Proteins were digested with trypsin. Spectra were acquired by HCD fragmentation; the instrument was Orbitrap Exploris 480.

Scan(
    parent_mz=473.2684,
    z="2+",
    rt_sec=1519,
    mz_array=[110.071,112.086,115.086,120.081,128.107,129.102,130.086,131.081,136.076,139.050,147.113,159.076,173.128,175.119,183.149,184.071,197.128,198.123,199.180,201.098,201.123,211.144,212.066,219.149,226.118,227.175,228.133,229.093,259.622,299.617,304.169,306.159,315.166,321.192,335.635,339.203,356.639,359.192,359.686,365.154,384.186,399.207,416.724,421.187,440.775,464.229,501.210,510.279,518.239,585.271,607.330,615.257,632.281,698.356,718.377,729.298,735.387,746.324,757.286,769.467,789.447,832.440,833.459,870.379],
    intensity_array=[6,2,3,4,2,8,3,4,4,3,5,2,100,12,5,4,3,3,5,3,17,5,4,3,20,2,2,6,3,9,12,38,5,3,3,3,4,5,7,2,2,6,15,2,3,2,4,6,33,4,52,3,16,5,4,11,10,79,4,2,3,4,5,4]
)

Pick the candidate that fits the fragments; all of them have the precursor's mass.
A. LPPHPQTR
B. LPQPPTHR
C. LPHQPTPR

Answer B: LPQPPTHR. b and y ions matched: 5 for A, 9 for B and 5 for C.

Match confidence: firm, 98%
Annotated peaks: {"imm H": 110.071, "imm R-NH3": 112.086, "y1": 175.119, "a2": 183.149, "b2": 211.144, "y5²⁺": 304.169, "b3-H2O": 321.192, "b3": 339.203, "y6-H2O²⁺": 359.192, "y6-NH3²⁺": 359.686, "y7²⁺": 416.724, "y4": 510.279, "y5": 607.330, "y6": 735.387, "y7": 832.440}
Looks chimeric with: SINNPDMR/2 at m/z 473.72, with b2 201.123, y2 306.159, b3 315.166, y3 421.187, y4 518.239, y5 632.281, y6 746.324